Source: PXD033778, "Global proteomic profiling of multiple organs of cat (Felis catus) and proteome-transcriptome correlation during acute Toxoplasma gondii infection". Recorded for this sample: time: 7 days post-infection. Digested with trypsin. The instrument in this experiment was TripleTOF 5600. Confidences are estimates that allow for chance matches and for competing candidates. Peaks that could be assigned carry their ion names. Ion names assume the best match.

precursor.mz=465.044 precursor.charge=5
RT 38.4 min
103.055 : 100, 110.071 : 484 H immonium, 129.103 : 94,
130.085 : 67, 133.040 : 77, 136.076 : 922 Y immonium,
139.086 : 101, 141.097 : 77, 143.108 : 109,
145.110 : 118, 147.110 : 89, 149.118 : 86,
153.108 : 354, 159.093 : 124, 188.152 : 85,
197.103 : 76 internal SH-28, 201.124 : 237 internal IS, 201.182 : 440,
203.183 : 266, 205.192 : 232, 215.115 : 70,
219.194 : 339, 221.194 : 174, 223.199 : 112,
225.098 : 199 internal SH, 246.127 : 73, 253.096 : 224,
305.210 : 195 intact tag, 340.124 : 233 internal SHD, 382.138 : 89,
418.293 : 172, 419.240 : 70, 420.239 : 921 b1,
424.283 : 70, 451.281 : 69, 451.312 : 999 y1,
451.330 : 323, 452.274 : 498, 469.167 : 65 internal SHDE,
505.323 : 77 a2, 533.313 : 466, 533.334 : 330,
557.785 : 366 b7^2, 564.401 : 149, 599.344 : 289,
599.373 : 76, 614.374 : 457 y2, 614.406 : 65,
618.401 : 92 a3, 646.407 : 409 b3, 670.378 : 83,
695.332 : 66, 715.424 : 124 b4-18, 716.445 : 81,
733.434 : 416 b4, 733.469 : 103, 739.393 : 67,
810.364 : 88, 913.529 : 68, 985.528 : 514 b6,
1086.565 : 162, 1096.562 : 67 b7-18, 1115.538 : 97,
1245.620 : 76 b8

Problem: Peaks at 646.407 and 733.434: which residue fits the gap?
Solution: For a gap of 87.027, the match is serine (S), with residue mass 87.032.

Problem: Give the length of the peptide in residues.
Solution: Residues: 14.

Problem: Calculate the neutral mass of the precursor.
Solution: Neutral mass: 2320.184 Da; formula: (m/z − 1.00728) × 5.

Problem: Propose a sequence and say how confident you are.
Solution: [iTRAQ8plex]-DLISHDEMFSDIYK[iTRAQ8plex] (confidence 99%)